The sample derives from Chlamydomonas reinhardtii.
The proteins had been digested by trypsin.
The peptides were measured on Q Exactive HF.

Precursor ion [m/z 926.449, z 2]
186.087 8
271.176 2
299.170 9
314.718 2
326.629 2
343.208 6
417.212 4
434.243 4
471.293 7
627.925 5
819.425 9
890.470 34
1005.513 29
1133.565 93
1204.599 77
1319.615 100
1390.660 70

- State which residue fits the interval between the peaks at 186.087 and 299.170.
  They sit 113.083 apart, and that matches leucine or isoleucine (L/I) (residue mass 113.084).

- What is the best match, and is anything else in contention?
  - ANLYADAGADATFVEAPR	99%

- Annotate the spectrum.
  b(2) (186.087) | a(3) (271.176) | b(3) (299.170) | y(3) (343.208) | y(7) (819.425) | y(8) (890.470) | y(9) (1005.513) | y(11) (1133.565) | y(12) (1204.599) | y(13) (1319.615) | y(14) (1390.660)

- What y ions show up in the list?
  y3, y7, y8, y9, y11, y12, y13 and y14.

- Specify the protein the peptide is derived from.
  Uncharacterized protein (CHLRE_03g200250v5, A8IXQ5), residues 210 to 227.

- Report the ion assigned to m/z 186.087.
  m/z: 186.087 | Ion: b(2) | Description: the first 2 residues (AN), charge 1+